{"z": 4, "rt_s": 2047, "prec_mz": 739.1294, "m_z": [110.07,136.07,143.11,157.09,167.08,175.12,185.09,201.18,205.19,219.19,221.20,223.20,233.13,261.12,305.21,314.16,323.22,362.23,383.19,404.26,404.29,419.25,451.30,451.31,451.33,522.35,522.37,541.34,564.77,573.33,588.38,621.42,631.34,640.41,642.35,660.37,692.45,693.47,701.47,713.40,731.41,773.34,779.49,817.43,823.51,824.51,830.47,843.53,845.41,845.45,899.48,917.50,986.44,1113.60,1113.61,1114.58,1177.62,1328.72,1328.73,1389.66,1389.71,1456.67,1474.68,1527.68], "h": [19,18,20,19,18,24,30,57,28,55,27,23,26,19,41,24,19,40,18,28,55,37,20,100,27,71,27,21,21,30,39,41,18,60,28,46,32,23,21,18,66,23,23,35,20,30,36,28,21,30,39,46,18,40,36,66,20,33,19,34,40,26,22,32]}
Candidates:
#1 [iTRAQ8plex]-GQMSHPGEVC[Carbamidomethyl]SALNLC[Carbamidomethyl]ESLQK[iTRAQ8plex] (0.90)
Formula: C109[13C]14H205N35[15N]2O40S3; Precursor error: +5.7 ppm; Explained intensity: 28%; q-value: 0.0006; Protein match: Prosaposin (PSAP, A0ABI7YHN0); Location: 170-190; Organism: Felis catus; Residues the ladder does not order: Q2-H5, P6-E8, V9-S11, L13-E17, L19-Q20
Annotated peaks: 110.07 imm H, 305.21 whole tag, 362.23 b1, 383.19 internal PGEV, 451.31 y1, 564.77 b8^2+, 692.45 y3, 731.41 y10-H2O^2+, 773.34 b12^2+, 779.49 y4, 817.43 a5, 845.41 b5, 1114.58 y17-H2O^2+, 1456.67 b11-H2O, 1474.68 b11, 1527.68 b12-H2O

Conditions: Sample organism: Felis catus. Recorded for this sample: time: 7 days post-infection. Protease used: trypsin. Acquisition was done on TripleTOF 5600.